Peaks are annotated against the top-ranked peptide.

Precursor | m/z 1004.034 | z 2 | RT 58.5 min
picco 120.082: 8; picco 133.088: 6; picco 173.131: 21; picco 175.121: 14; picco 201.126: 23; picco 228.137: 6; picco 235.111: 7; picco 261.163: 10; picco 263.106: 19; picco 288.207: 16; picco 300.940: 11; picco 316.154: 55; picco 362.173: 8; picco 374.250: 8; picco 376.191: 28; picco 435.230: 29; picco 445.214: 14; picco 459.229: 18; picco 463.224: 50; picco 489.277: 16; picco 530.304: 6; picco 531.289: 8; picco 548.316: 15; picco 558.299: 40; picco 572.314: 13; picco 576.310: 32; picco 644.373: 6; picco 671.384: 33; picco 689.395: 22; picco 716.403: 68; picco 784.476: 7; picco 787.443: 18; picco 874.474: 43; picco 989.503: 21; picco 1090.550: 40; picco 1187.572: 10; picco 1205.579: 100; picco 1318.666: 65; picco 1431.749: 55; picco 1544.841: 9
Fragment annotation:
y1: 175.12
y2: 288.21
y6: 716.40
y7: 787.44
y8: 874.47
y9: 989.50
y10: 1090.55
y11: 1205.58
y12: 1318.67
y13: 1431.75
y14: 1544.84
b2: 201.13
b3: 316.15
b4: 463.22
b5: 576.31
b6: 689.40
y11-H2O: 1187.57
b4-H2O: 445.21
b5-H2O: 558.30
b6-H2O: 671.38
b7-H2O: 784.48
a2: 173.13
a4: 435.23
a5: 548.32
internal DF-CO: 235.11
internal FI: 261.16
internal DF: 263.11
internal VDF: 362.17
internal FIL: 374.25
internal DFI: 376.19
internal DFIL: 489.28
F immonium: 120.08
Interpretation: TVDFILIDTDSAPTTEIR - near certain, 99%
PTMs: none; Calculated mass: 2006.0208 Da; Explained intensity: 92%; Backbone bonds with an ion: 13 of 17; Observed mass: 2006.053 Da

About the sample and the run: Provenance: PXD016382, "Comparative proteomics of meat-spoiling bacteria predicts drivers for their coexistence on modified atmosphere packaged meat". Conditions of this sample: material: bacterial cells; medium: meat simulation medium; time: exponential growth phase. Protease: trypsin. Measured on Q Exactive HF-X (HCD).